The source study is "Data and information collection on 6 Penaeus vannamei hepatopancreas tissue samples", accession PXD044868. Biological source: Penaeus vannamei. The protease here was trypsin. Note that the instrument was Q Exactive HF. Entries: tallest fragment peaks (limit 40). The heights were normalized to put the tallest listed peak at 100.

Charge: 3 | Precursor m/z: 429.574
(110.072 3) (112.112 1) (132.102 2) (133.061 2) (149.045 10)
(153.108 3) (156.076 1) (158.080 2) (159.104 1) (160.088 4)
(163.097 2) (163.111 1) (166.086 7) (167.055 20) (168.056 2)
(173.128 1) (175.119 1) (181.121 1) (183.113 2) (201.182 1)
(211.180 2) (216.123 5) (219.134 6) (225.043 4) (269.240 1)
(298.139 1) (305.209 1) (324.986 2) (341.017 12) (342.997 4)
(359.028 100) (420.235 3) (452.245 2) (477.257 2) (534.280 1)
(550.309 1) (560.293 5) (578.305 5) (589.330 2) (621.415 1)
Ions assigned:
y1 175.119
y5 589.330
b1 452.245
Leading candidate: (+304.21)-M(+15.99)VFDVISR
Probability correct: 0.90
PTMs: an iTRAQ 8-plex tag on the N-terminus and oxidation on M1; Chemical formula: C50[13C]7H95N14[15N]O16S; Theoretical neutral mass: 1285.7007 Da; Bond coverage: 3 of 7; Measured neutral mass: 1285.700 Da; Residues the ladder does not order: V2-F3, D4-S7